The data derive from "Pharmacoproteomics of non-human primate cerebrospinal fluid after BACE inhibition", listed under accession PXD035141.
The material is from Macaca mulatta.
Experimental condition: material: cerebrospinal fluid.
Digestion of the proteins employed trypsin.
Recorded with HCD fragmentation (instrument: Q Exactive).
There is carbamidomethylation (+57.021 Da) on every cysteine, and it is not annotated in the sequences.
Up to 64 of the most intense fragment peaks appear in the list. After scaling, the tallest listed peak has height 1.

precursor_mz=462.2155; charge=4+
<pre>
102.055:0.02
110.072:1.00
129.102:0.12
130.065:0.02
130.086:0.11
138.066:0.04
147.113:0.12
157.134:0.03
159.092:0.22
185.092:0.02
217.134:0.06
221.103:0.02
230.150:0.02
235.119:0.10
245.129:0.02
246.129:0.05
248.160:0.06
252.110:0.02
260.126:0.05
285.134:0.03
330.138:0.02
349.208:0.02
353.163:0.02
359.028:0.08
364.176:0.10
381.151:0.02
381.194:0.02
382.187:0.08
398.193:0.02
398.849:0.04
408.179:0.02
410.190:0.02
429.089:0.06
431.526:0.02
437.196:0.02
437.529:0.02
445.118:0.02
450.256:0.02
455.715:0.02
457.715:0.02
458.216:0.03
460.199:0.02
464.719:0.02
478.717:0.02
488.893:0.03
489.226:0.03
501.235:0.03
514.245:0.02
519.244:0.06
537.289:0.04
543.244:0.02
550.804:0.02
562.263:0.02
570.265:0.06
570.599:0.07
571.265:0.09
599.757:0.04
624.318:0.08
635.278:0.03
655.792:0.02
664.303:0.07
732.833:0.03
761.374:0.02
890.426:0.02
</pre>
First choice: HPFHWGGHEHSSTTTK, probability 99%
Modified residues: none | Molecular formula: C82H112N26O24 | Bonds covered: 14 of 15 | Residues the ladder does not order: none
Matched peaks:
mz,ion
102.055,imm. E
110.072,imm. H
129.102,y1-H2O
130.086,y1-NH3
147.113,y1
159.092,imm. W
217.134,internal PF-CO
230.150,y2-H2O
235.119,b2
245.129,internal PF
248.160,y2
252.110,internal GGH
260.126,b4++
285.134,internal FH
349.208,y3
353.163,b5++
364.176,b3-H2O
381.151,internal GGHE
381.194,y7++
382.187,b3
408.179,b10+++
410.190,b7++
437.196,b11+++
437.529,b11+++ 13C
450.256,y4
457.715,precursor-H2O++++
478.717,b8++
488.893,y13+++
489.226,y13+++ 13C
501.235,b4-H2O
514.245,y9++
519.244,b4
537.289,y5
543.244,b9++
562.263,y11-H2O++
570.265,y15+++
570.599,y15+++ 13C
571.265,y11++
624.318,y6
655.792,y12-NH3++
664.303,y12++
732.833,y13++
761.374,y7
890.426,y8